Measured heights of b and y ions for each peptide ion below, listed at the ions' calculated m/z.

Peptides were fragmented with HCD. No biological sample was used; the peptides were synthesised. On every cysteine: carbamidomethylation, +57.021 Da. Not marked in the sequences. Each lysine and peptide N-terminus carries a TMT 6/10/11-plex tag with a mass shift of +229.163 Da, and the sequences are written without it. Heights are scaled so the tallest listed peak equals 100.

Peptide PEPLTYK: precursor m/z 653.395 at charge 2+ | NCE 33
327.223=2.00 [b1]
376.276=30.00 [y1]
425.765=2.00 [y5++]
456.266=100.00 [b2]
539.339=20.00 [y2]
553.318=4.00 [b3]
640.387=25.00 [y3]
666.402=11.00 [b4]
753.471=5.00 [y4]
767.450=7.00 [b5]
850.524=62.99 [y5]
930.513=5.00 [b6]
979.566=4.00 [y6]

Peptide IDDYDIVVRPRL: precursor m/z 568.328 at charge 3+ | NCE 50
288.203=2.00 [y2]
343.254=16.00 [b1]
370.250=20.00 [y6++]
385.256=16.00 [y3]
426.793=4.00 [y7++]
458.281=36.01 [b2]
573.308=100.00 [b3]
640.425=1.00 [y5]
736.371=9.00 [b4]
739.494=4.00 [y6]
851.398=47.00 [b5]
964.482=2.00 [b6]

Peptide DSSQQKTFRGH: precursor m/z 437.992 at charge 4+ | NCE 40
156.077=100.00 [y1]
213.098=16.00 [y2]
345.197=66.02 [b1]
369.199=6.00 [y3]
432.229=71.00 [b2]
487.790=39.99 [y6++]
516.268=8.00 [y4]
519.261=52.98 [b3]
551.820=34.01 [y7++]
617.315=30.00 [y5]
647.320=24.00 [b4]

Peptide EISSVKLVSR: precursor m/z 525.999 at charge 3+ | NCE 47
175.119=100.00 [y1]
262.151=23.00 [y2]
359.213=87.01 [b1]
361.219=16.00 [y3]
416.284=3.00 [y5++]
465.819=3.00 [y6++]
472.297=29.00 [b2]
474.303=18.01 [y4]
509.335=3.00 [y7++]
551.847=97.02 [b6++]
552.851=24.00 [y8++]
559.329=21.00 [b3]
608.389=21.00 [b7++]
609.393=20.00 [y9++]
646.361=39.99 [b4]
657.924=3.00 [b8++]
701.440=11.00 [b9++]
745.429=22.00 [b5]
831.561=3.00 [y5]
1017.662=3.00 [y7]
1104.694=7.00 [y8]

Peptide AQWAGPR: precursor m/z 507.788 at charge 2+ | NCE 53
175.119=23.00 [y1]
272.172=8.00 [y2]
301.207=66.02 [b1]
329.193=10.00 [y3]
400.230=9.00 [y4]
429.266=100.00 [b2]
586.310=5.00 [y5]
615.345=20.00 [b3]
686.382=7.00 [b4]
714.368=2.00 [y6]
743.404=2.00 [b5]

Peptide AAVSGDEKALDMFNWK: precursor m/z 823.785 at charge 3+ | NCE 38
301.207=42.85 [b1]
372.244=53.56 [b2]
376.276=55.37 [y1]
471.313=39.28 [b3]
558.345=17.86 [b4]
562.355=32.15 [y2]
608.851=30.35 [b8++]
615.366=3.57 [b5]
644.369=25.00 [b9++]
676.398=26.78 [y3]
700.911=16.08 [b10++]
730.393=51.81 [b6]
758.425=100.00 [b11++]
805.960=14.28 [y9++]
859.436=12.50 [b7]
870.481=25.00 [y10++]
897.479=8.93 [b13++]
954.507=60.69 [y5]
956.506=12.50 [y12++]
1000.022=8.93 [y13++]
1047.540=3.57 [b15++]
1049.556=7.14 [y14++]
1069.534=14.28 [y6]
1085.074=10.71 [y15++]
1182.618=7.14 [y7]
1216.694=3.57 [b8]
1253.655=7.14 [y8]

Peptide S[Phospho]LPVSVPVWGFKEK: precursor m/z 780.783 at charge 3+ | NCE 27
376.276=14.00 [y1]
397.169=48.00 [b1]
505.318=13.00 [y2]
510.253=24.00 [b2]
533.837=9.00 [y5++]
626.876=21.00 [y6++]
706.374=8.00 [b4]
724.937=70.02 [y8++]
774.471=14.00 [y9++]
793.406=4.00 [b5]
817.987=14.00 [y10++]
862.576=3.00 [y3]
867.521=4.00 [y11++]
892.474=9.00 [b6]
916.048=100.00 [y12++]
918.515=4.00 [b12++]
972.590=36.01 [y13++]
983.036=6.00 [b13++]
1088.595=4.00 [b8]
1448.867=3.00 [y8]

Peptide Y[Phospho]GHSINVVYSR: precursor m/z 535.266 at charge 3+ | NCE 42
175.119=29.00 [y1]
262.151=9.00 [y2]
334.144=100.00 [b3++]
377.660=38.99 [b4++]
425.214=25.00 [y3]
434.202=4.00 [b5++]
473.200=11.00 [b1]
491.223=22.00 [b6++]
524.283=30.00 [y4]
530.221=15.00 [b2]
540.758=4.00 [b7++]
623.351=15.00 [y5]
667.280=15.00 [b3]
737.394=40.99 [y6]
754.312=5.00 [b4]
850.478=8.00 [y7]
937.510=7.00 [y8]

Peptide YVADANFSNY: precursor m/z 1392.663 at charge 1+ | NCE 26
393.234=18.01 [b1]
492.302=30.00 [b2]
530.225=1.00 [y4]
563.339=25.00 [b3]
678.366=100.00 [b4]
749.403=37.99 [b5]
863.446=60.01 [b6]
901.369=2.00 [y8]
1000.437=3.00 [y9]
1010.514=60.99 [b7]
1097.547=35.01 [b8]
1211.589=37.99 [b9]